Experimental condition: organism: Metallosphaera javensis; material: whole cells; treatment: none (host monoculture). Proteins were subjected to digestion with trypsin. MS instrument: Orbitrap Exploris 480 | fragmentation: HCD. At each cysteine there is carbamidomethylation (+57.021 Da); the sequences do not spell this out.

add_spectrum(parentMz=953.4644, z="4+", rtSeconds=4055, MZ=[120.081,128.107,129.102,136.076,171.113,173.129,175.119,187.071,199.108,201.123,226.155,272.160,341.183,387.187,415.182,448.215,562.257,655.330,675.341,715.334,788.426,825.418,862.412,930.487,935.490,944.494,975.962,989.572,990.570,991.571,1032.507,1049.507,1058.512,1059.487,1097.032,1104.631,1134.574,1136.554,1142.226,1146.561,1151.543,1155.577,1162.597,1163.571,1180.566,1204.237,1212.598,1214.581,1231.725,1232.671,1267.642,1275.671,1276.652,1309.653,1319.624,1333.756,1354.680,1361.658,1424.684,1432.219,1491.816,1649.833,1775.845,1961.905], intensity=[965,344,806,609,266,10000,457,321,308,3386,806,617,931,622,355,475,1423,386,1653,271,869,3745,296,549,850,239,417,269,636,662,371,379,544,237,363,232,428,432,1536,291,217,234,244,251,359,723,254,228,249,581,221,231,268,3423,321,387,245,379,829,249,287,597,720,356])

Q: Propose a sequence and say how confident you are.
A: SIADPTSEFSQDKLVEIGEDPKDPGGYFIINGSER - 99%

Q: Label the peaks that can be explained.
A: 175.119 = y1, 448.215 = y4, 562.257 = y5, 675.341 = y6, 788.426 = y7, 935.490 = y8, 1155.577 = y10, 1212.598 = y11, 1309.653 = y12, 655.330 = y12 2+, 1424.684 = y13, 1649.833 = y15, 825.418 = y15 2+, 975.962 = y18 2+, 1032.507 = y19 2+, 1097.032 = y20 2+, 1146.561 = y21 2+, 1432.219 = y26 2+, 1142.226 = y31 3+, 1180.566 = y32 3+, 1204.237 = y33 3+, 201.123 = b2, 272.160 = b3, 387.187 = b4, 1319.624 = b25-H2O 2+, 173.129 = a2, 171.113 = IG internal, 187.071 = AD internal, 199.108 = PT internal, 226.155 = PK internal, 341.183 = DPK internal, 415.182 = PTSE internal, 120.081 = Imm-F, 136.076 = Imm-Y

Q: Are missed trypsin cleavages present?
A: The number of missed sites is 2: after K13 and K22.

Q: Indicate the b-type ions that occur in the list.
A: b2, b3 and b4.

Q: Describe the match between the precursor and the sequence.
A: Using the theoretical m/z of 953.4641, one obtains an error of +0.3 ppm.

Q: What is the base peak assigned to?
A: At m/z 173.129 the ion is a2, which denotes the first 2 residues (SI), charge 1+, minus CO.